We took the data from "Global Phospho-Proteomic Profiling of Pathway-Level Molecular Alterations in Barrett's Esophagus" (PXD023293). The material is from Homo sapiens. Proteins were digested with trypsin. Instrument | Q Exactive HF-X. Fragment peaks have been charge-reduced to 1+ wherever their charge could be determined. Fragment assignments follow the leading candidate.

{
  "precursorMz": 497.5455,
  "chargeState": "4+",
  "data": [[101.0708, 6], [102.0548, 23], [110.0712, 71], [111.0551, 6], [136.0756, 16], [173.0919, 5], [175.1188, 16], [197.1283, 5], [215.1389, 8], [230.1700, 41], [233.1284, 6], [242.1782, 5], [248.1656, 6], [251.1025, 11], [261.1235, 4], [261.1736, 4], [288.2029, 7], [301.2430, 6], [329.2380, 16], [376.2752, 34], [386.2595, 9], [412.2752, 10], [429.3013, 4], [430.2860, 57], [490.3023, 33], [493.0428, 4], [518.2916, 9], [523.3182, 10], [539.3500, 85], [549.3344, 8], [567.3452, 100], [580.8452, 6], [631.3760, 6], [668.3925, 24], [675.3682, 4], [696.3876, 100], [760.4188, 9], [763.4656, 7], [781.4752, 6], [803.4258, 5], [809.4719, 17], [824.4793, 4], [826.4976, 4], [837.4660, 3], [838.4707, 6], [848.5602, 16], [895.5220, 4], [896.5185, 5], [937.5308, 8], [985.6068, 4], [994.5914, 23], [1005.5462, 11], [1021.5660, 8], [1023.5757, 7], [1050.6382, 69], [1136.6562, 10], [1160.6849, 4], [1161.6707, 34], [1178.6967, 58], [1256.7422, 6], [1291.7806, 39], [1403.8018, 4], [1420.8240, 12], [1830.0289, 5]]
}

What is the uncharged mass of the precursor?
That works out to 1986.153 Da: (m/z − 1.00728) × 4.

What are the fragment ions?
376.2752 [y1], 848.5602 [y3], 490.3023 [y4++], 1050.6382 [y5], 1178.6967 [y6], 1291.7806 [y7], 1420.8240 [y8], 329.2380 [b1], 430.2860 [b2], 567.3452 [b3], 696.3876 [b4], 809.4719 [b5], 937.5308 [b6], 1160.6849 [y6-H2O], 1161.6707 [y6-NH3], 580.8452 [y6-H2O++], 1403.8018 [y8-NH3], 412.2752 [b2-H2O], 549.3344 [b3-H2O], 301.2430 [a1], 539.3500 [a3], 668.3925 [a4], 781.4752 [a5], 493.0428 [precursor-H2O++++], 675.3682 [AMK[+229.1629]D internal], 101.0708 [imm. Q], 102.0548 [imm. E], 110.0712 [imm. H], 230.1700 [whole tag]

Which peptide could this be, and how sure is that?
[+229.1629]-VTHELQAMK[+229.1629]DK[+229.1629] - very strong

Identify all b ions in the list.
b1, b2, b3, b4, b5 and b6.